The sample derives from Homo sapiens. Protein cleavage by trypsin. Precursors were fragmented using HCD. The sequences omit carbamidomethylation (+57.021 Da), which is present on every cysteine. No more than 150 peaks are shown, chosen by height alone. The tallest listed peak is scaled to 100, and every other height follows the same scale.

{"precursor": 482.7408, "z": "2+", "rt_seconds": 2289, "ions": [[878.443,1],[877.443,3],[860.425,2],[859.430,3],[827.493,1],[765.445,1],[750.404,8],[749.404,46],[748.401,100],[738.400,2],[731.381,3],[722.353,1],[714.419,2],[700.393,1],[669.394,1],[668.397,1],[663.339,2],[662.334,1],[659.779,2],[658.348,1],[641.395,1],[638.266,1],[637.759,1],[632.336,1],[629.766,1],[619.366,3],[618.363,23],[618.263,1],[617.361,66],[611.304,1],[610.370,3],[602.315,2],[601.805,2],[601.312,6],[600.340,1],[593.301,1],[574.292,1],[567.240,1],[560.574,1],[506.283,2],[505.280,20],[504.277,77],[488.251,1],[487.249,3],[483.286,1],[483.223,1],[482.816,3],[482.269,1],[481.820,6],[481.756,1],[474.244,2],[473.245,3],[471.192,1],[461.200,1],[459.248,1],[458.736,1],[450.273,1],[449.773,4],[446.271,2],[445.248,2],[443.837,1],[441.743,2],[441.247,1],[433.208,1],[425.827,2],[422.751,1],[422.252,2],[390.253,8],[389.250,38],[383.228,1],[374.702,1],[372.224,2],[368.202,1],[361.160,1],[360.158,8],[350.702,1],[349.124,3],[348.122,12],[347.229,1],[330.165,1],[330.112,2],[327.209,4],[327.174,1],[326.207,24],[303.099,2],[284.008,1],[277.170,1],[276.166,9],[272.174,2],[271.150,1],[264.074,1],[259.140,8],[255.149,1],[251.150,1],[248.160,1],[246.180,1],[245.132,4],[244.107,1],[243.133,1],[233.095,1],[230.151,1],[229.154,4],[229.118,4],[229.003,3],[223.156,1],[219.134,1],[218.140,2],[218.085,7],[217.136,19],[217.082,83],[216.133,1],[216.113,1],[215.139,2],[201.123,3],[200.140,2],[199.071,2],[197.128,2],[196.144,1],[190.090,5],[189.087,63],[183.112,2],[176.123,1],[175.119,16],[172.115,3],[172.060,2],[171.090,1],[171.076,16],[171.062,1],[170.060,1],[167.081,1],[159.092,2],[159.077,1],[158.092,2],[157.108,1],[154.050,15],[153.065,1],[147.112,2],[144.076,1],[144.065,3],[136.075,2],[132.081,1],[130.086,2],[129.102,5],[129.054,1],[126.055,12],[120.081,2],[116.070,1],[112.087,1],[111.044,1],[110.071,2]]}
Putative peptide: SEMIDITR
Confidence: 99%
Not ruled out: none found
PTMs: none
Calculated mass: 963.4695 Da
Precursor mass error: -2.6 ppm
Share of listed intensity explained: 77%
Bonds covered: 7 of 7
Taxon: Homo sapiens
Fragment ions:
y1 175.119
y2 276.166
y3 389.250
y4 504.277
y5 617.361
y6 748.401
y6²⁺ 374.702
y7 877.443
b2 217.082
b3 348.122
b4 461.200
y1-H2O 157.108
y1-NH3 158.092
y2-NH3 259.140
y3-NH3 372.224
y4-NH3 487.249
y5-NH3 600.340
y6-NH3 731.381
y7-H2O 859.430
b2-H2O 199.071
b3-H2O 330.112
a2 189.087
a4 433.208
internal IT-H2O 197.128
internal ID-CO 201.123
internal IT 215.139
internal MI-CO 217.136
internal ID 229.118
internal MI 245.132
internal DIT 330.165
internal MID 360.158
internal MIDI 473.245
imm. R-NH3 112.087
y1 13C 176.123
a2 13C 190.090
b2 13C 218.085
internal MI-CO 13C 218.140
y2 13C 277.170
b3 13C 349.124
internal MID 13C 361.160
y3 13C 390.253
y4-NH3 13C 488.251
y4 13C 505.280
y4 13C2 506.283
y5 13C 618.363
y5 13C2 619.366
y6 13C 749.404
y6 13C2 750.404
y7 13C 878.443